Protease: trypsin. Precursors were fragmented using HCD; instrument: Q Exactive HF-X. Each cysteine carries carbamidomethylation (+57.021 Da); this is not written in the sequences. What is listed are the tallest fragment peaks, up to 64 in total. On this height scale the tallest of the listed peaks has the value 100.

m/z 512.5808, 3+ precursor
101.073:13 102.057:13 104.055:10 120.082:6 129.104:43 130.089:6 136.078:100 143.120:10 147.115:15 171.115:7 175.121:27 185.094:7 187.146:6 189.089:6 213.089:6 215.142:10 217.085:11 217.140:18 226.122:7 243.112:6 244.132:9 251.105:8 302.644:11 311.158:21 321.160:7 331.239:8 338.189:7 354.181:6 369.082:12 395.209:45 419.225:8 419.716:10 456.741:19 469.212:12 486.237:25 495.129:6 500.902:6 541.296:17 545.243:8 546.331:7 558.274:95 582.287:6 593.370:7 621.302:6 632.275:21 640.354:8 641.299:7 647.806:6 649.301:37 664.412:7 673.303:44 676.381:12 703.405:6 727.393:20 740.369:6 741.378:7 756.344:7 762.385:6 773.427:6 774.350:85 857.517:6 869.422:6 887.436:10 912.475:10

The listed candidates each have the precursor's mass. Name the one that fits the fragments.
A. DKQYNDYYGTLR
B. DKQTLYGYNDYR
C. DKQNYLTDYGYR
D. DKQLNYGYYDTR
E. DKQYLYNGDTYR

Choice C, DKQNYLTDYGYR. b and y ions matched: 4 for A, 3 for B, 11 for C, 5 for D and 3 for E.

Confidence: 99%
Explained peaks: {"Q immonium": 101.073, "Y immonium": 136.078, "y1": 175.121, "internal-LT-CO": 187.146, "internal-TD-CO": 189.089, "internal-LT": 215.142, "internal-TD": 217.085, "b2-H2O": 226.122, "internal-QN": 243.112, "b2": 244.132, "y2-NH3": 321.160, "y2": 338.189, "b3-H2O": 354.181, "y3": 395.209, "b4-NH3": 469.212, "b4": 486.237, "y4": 558.274, "b5-NH3": 632.275, "b5": 649.301, "y5": 673.303, "y6-H2O": 756.344, "b6": 762.385, "y6": 774.350, "y7-H2O": 869.422, "y7": 887.436}